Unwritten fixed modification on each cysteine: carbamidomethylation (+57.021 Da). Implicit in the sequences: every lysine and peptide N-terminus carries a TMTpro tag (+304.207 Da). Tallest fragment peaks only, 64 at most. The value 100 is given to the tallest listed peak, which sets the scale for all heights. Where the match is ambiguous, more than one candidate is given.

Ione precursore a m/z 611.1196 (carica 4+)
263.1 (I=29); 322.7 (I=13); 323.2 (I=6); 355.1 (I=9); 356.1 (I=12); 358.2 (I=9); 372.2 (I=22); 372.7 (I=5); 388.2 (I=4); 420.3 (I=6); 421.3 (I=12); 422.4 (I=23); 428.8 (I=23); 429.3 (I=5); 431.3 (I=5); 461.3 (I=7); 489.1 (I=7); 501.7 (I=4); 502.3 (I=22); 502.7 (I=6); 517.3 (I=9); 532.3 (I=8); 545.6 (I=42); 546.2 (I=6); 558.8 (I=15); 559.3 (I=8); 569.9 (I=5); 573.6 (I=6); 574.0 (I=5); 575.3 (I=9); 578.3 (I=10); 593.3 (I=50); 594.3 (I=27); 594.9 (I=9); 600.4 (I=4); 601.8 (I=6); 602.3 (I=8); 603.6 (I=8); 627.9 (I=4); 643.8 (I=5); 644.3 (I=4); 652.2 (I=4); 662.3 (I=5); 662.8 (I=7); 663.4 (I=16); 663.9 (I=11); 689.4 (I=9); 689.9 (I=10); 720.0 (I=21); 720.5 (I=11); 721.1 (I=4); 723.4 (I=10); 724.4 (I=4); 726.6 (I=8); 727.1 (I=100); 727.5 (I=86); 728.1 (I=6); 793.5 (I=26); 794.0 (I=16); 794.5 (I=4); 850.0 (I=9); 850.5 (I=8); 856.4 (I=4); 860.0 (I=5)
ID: HSDVLFLAVKPHIIPF
Reliability: very high
Could also be: none
Elemental formula: C106[13C]14H187N23[15N]4O26 | Intensity explained: 40% | Bond coverage: 9 of 15 | Neutral mass: 2440.449 Da
Annotation: 263.1 y2; 322.7 b3++; 358.2 y3-H2O; 372.2 b4++; 428.8 b5++; 502.3 b6++; 558.8 b7++; 627.9 y8++; 643.8 b9++; 644.3 b3; 663.4 y9++; 720.0 y10++; 723.4 y6; 724.4 y6 isotope; 727.1 b14+++; 793.5 y11++; 850.0 y12++; 856.4 b5; 860.0 b10++

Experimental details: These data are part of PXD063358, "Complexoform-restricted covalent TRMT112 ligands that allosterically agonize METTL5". Sample species: Homo sapiens. Chemical proteomic (activity-based protein profiling) study of bicyclopyrrolidine acrylamide stereoprobes to find proteins they engage stereoselectively in human cancer cells, leading to a TRMT112 ligand that acts only in the METTL5 complex. These runs are fractions of one TMT multiplex from protein-directed ABPP in Ramos cells pretreated with non-alkyne competitors or DMSO and then with stereomatched alkyne probes. Sample details: strain: Ramos; material: cells; extract: streptavidin enrichment of probe-labelled proteins (protein-directed ABPP); method: TMT multiplex, MS3, Orbitrap; multiplexed conditions: DMSO or competitors FWG-1A, FWG-1B, FWG-2A, FWG-2B (50 µM, 3 h) followed by alkyne probes FWG-3A, FWG-3B, FWG-4A, FWG-4B (10 µM, 1 h); fraction: 01. The proteins had been digested by trypsin. Fragmented by CID. Fragment m/z values are accurate only to about 0.5.